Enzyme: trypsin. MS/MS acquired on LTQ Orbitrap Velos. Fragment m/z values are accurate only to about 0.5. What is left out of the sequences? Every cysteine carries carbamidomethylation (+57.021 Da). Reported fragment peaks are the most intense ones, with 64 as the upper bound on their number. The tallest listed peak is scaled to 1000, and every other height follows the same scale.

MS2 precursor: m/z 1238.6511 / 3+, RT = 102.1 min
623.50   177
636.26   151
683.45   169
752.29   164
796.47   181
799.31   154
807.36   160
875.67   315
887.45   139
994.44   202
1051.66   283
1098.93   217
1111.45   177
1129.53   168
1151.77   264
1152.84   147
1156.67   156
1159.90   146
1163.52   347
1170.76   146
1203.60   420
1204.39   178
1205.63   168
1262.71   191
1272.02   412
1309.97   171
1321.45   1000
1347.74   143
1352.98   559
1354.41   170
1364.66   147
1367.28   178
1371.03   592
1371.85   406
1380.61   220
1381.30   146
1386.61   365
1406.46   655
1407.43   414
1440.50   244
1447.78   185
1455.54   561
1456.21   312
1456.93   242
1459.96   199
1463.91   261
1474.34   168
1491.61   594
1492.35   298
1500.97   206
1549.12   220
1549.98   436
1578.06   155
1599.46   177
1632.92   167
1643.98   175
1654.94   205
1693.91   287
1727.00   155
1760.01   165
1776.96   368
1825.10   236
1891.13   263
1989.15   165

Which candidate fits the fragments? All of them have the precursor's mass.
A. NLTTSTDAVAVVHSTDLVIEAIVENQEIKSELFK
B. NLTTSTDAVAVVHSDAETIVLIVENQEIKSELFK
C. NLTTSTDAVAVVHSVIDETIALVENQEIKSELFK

Option A: NLTTSTDAVAVVHSTDLVIEAIVENQEIKSELFK. Totals of matched b and y ions: 19 for A, 14 for B and 14 for C.

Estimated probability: 99%
Ion assignments: 1321.45 -> y(23)++; 1406.46 -> y(25)++; 1491.61 -> y(27)++; 1371.03 -> y(24)++; 1203.60 -> y(21)++; 1272.02 -> y(22)++; 1776.96 -> y(15)+; 1456.21 -> y(26)++; 1051.66 -> y(18)++; 1463.91 -> y(12)+; 1825.10 -> b(18)+; 1549.12 -> y(28)++; 1599.46 -> y(29)++; 623.50 -> y(5)+; 1309.97 -> b(13)+; 1129.53 -> y(31)+++; 1989.15 -> y(17)+; 1760.01 -> y(15)-NH3+; 807.36 -> b(16)++; 1364.66 -> y(11)+; 1159.90 -> y(20)++; 1347.74 -> y(11)-NH3+